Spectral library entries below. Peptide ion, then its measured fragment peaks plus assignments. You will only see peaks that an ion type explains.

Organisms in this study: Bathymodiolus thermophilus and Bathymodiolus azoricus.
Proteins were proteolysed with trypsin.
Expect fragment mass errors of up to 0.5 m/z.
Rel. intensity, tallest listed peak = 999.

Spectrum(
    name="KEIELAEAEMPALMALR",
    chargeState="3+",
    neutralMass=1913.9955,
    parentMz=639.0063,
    peak_mz=[771.55, 386.48, 572.97, 772.56, 1013.54, 564.23, 1144.57, 507.38, 451.94, 713.61, 814.70, 490.32, 779.29, 1014.57, 603.45, 902.53, 813.45, 621.61, 1031.50, 1145.59, 674.47, 871.27, 684.34, 516.61],
    intensity=[999, 382, 379, 243, 226, 214, 159, 158, 144, 140, 133, 121, 112, 110, 85, 84, 75, 75, 67, 67, 60, 56, 56, 51],
    ann=["y7", "y7++", "b10++", "y7 13C", "b9", "b10-H2O++ or b10-NH3++", "b10", "b9++ or y9-H2O++", "y8++", "b13++", "b15++", "y4", "b14++", "b9 13C", "y5", "y8", "b7", "b11++", "y9", "b10 13C", "y6", "b16++", "b6", "y9++"]
)
Probability: 99%

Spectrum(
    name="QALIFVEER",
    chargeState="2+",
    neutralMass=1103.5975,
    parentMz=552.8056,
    peak_mz=[543.93, 679.40, 409.32, 433.14, 532.31, 792.53, 680.40, 655.49, 313.37, 930.36, 426.32, 533.34, 905.56, 175.08, 906.55, 793.52],
    intensity=[999, 211, 81, 68, 64, 58, 54, 33, 30, 26, 24, 24, 23, 22, 17, 17],
    ann=["precursor-H2O++", "y5", "b4-NH3", "y3", "y4", "y6", "y5 13C", "b6-NH3", "b3", "b8", "b4", "y4 13C", "y7", "y1", "y7 13C", "y6 13C"]
)
Probability: 99%

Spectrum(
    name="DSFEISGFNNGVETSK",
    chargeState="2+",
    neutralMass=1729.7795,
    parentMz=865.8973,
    peak_mz=[1139.48, 848.40, 1140.47, 1052.47, 856.77, 1053.47, 679.32, 479.25, 849.47, 592.28, 464.36, 1267.50, 734.44, 1252.62, 995.51, 1253.60, 883.34, 736.36, 620.47, 691.53, 1497.71, 1111.51, 1396.62],
    intensity=[999, 849, 578, 546, 342, 320, 293, 286, 276, 275, 207, 189, 179, 170, 161, 153, 121, 108, 105, 103, 101, 96, 96],
    ann=["y11", "y8", "y11 13C", "y10", "precursor-H2O++", "y10 13C", "b6", "b4", "y8 13C", "b5", "y4", "b12", "y7", "y12", "y9", "y12 13C", "b8", "b7", "y6", "y13++", "b14", "b10", "b13"]
)
Probability: 99%

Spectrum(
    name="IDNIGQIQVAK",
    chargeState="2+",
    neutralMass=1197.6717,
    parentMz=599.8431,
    peak_mz=[743.52, 744.49, 428.34, 456.33, 726.47, 343.26, 445.41, 558.43, 970.60, 856.71, 686.42, 457.31, 485.76, 754.47, 1052.58, 317.29, 229.14, 981.50, 964.52, 624.36, 218.14, 1053.59, 543.34, 971.52],
    intensity=[999, 308, 252, 227, 186, 163, 158, 107, 98, 90, 80, 78, 71, 65, 63, 55, 52, 49, 48, 47, 41, 38, 37, 35],
    ann=["y7", "y7 13C", "a4 or y4-NH3", "b4", "y7-NH3 or a7", "b3", "y4", "y5", "y9", "y8", "y6", "b4 13C", "y9++", "b7", "b10", "y3", "b2", "b9", "b9-NH3", "b6-NH3", "y2", "b10 13C", "y10++", "y9 13C"]
)
Probability: 99%

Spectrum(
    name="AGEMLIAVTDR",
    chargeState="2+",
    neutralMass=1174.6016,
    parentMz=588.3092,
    peak_mz=[561.34, 674.42, 391.32, 615.38, 490.31, 502.29, 785.52, 686.42, 579.13, 562.33, 787.53, 786.52, 675.46, 886.52, 616.35, 290.26, 503.32, 491.29, 524.32, 474.27, 687.37, 918.64, 597.42, 392.27],
    intensity=[999, 736, 579, 554, 534, 482, 443, 430, 313, 283, 217, 159, 153, 134, 128, 119, 115, 102, 97, 90, 84, 79, 77, 62],
    ann=["y5", "y6", "y3", "b6", "y4", "b5", "b8", "b7", "precursor-H2O++", "y5 13C", "y7", "b8 13C", "y6 13C", "b9", "b6 13C", "y2", "b5 13C", "y4 13C", "y9++", "a5", "b7 13C", "y8", "b6-H2O", "y3 13C"]
)
Probability: 99%